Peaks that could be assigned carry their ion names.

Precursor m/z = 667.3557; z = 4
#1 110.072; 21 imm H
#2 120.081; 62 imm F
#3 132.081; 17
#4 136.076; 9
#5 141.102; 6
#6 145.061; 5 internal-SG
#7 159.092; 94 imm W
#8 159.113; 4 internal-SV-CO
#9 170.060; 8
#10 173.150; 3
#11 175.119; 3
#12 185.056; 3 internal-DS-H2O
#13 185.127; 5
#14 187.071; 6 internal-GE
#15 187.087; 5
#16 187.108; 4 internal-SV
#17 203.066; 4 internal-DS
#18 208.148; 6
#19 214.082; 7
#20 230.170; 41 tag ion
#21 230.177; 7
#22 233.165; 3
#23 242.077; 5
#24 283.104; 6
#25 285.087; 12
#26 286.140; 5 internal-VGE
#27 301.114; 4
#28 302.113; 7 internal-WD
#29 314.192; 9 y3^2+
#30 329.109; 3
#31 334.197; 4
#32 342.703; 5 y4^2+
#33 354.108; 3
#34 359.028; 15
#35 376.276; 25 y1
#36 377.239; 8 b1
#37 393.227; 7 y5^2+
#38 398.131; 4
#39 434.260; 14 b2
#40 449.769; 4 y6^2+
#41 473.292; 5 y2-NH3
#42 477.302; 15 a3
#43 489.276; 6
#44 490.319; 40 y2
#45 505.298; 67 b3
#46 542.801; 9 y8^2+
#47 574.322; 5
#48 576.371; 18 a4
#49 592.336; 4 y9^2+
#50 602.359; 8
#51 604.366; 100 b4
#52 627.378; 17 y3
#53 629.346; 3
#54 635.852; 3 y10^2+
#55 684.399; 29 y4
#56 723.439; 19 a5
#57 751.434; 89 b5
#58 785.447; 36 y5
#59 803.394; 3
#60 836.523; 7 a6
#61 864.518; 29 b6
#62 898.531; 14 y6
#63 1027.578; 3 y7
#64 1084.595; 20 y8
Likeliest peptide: [TMT6plex]-FGAVFLWDSGSSVGEITGHNK[TMT6plex], probability 99%
Formula: C116[13C]8H186N28[15N]2O35
Monoisotopic mass: 2665.3906 Da
Precursor error: +1.2 ppm
Matched intensity: 84%
Cleavages seen: 16 of 20
Protein: WD repeat-containing protein 1 (WDR1, O75083)
Taxon: Homo sapiens
Neutral mass: 2665.394 Da

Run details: The sample analysed here came from Homo sapiens. Conditions of this sample: run type: fraction series; material: cells; fraction: 7. The digesting enzyme was trypsin. Mass spectrometer Q Exactive HF, fragmentation HCD.